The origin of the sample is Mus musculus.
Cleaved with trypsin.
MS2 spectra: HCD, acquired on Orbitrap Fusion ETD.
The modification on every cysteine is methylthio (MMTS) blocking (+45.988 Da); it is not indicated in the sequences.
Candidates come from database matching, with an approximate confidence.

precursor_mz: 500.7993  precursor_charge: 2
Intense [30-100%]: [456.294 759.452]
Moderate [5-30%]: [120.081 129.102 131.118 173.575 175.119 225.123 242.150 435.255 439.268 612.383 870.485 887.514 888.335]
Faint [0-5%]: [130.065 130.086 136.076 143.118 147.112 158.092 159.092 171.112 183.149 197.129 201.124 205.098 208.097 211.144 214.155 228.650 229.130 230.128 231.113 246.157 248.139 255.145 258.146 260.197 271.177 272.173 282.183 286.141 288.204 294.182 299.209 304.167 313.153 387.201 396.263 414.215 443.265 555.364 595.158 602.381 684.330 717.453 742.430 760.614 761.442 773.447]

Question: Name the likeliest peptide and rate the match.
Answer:
1. IQFGVPLAR (99%)

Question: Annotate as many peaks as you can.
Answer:
* 120.081 = immonium F
* 158.092 = y1-17
* 175.119 = y1
* 183.149 = internal PL-28
* 197.129 = internal VP
* 205.098 = internal FG
* 211.144 = internal PL
* 214.155 = a2
* 225.123 = b2-17
* 228.650 = y4(2+)
* 229.130 = y2-17
* 242.150 = b2
* 246.157 = y2
* 282.183 = internal PLA
* 304.167 = internal FGV
* 439.268 = y4-17
* 456.294 = y4
* 555.364 = y5
* 612.383 = y6
* 742.430 = y7-17
* 759.452 = y7
* 870.485 = y8-17
* 887.514 = y8